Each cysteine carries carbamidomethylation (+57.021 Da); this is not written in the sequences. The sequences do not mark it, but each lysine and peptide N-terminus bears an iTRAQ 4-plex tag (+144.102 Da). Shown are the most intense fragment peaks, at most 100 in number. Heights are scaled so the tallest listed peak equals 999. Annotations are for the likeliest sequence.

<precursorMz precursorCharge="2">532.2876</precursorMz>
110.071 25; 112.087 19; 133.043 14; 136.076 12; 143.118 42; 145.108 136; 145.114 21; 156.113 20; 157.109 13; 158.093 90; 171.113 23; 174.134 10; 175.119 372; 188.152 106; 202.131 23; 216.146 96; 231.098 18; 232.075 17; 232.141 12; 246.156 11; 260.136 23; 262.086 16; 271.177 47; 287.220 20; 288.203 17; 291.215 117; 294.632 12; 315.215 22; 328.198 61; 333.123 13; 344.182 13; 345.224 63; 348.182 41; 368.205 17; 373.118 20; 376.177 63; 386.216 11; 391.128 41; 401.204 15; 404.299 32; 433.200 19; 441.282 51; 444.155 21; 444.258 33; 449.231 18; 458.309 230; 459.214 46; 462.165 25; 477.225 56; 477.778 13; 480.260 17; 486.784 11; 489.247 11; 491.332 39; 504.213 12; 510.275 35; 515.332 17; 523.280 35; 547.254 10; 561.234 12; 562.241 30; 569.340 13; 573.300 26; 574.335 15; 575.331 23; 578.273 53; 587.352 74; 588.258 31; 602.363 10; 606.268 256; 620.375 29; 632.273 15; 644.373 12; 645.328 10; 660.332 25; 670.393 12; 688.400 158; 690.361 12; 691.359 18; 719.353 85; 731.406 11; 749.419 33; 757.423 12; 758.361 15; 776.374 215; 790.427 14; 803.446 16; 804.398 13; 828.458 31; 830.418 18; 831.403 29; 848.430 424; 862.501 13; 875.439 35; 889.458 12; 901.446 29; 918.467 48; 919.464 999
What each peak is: y1 +R (175.12), y2 +I (288.20), y3 +G (345.22), y4 +L (458.31), y5 +E (587.35), y6 +T (688.40), y7 +C (848.43), b1 +A (216.15), b2 +C (376.18), b3 +T (477.23), b4 +E (606.27), b5 +L (719.35), b6 +G (776.37), b7 +I (889.46), y1-18 (157.11), y1-17 (158.09), y2-17 (271.18), y3-17 (328.20), y4-17 (441.28), y5-18 (569.34), y6-18 (670.39), y7-18 (830.42), y7-17 (831.40), b3-18 (459.21), b4-18 (588.26), b6-18 (758.36), a1 (188.15), a2 (348.18), a3 (449.23), a4 (578.27), a5 (691.36), precursor-18^2 (523.28), internal LG-28 (143.12), internal LG (171.11), internal TE (231.10), internal CT (262.09), internal TEL (344.18), internal CTE-18 (373.12), internal CTE (391.13), internal TELG (401.20), internal CTEL (504.21), immonium R-17 (112.09), immonium C(cam) (133.04), whole tag (145.11)
Likeliest peptide: ACTELGIR (99%)
Monoisotopic mass: 1062.5614 Da
Precursor error: -0.7 ppm
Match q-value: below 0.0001
Neutral mass: 1062.561 Da
Order not fixed by the main ion series: none

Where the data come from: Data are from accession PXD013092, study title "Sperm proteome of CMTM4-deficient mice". The sample originates from Mus musculus. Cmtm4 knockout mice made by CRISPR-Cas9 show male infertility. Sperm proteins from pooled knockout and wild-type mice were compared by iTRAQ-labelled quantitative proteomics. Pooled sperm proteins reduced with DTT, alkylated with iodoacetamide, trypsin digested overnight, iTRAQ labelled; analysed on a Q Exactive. Sample details: material: sperm; itraq mix: Cmtm4 knockout and wild type. For digestion, trypsin was used. The mass spectrometer was Q Exactive.